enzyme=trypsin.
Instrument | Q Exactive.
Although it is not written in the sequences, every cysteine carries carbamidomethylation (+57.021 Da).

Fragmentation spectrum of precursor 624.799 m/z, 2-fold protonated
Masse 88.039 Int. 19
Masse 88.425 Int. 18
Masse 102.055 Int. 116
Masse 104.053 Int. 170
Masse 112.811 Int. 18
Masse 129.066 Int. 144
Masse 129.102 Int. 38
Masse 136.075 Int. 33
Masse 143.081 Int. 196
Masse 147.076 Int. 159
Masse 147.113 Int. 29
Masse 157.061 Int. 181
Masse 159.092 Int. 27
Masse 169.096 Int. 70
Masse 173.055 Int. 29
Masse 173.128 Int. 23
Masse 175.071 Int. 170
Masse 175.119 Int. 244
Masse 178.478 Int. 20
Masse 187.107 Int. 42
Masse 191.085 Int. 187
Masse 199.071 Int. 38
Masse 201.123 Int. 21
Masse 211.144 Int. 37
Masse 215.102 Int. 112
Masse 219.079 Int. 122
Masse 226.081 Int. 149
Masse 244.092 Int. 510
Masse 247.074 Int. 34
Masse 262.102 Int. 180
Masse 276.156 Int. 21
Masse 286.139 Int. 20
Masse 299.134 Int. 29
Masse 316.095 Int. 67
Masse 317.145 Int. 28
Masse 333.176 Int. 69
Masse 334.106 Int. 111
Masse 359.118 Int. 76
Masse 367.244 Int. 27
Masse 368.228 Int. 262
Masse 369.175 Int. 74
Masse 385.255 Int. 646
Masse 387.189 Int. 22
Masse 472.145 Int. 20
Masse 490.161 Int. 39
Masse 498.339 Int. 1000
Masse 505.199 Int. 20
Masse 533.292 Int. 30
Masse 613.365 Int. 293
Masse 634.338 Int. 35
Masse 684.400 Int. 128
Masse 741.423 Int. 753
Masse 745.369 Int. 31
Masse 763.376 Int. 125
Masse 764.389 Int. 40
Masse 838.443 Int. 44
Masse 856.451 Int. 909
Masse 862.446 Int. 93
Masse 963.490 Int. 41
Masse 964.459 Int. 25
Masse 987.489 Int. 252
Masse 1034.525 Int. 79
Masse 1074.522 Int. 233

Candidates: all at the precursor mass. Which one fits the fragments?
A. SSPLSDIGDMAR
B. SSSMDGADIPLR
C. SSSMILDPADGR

The peptide is SSSMDGADIPLR (B). Matched b and y ions by option: 3 for A, 11 for B and 6 for C.

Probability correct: 0.99
Labelled peaks: imm. D (88.039), imm. M (104.053), int. GA (129.066), a2 (147.076), b2-H2O (157.061), int. DG (173.055), b2 (175.071), y1 (175.119), int. SM-CO (191.085), int. IP (211.144), int. SM (219.079), b3-H2O (244.092), int. MD (247.074), b3 (262.102), int. SMD-H2O (316.095), int. SMD (334.106), int. DGAD (359.118), y3-H2O (367.244), y3-NH3 (368.228), y3 (385.255), b5-H2O (490.161), y4 (498.339), y5 (613.365), y6 (684.400), y7 (741.423), y8-H2O (838.443), y8 (856.451), y9 (987.489), y10 (1074.522)
Likely interfering peptide: VDATVETSLGEK [z=2] - y1 (147.113), b2 (215.102), y2 (276.156), b3 (286.139), y3 (333.176), b4 (387.189), y5 (533.292), y6 (634.338), y8 (862.446)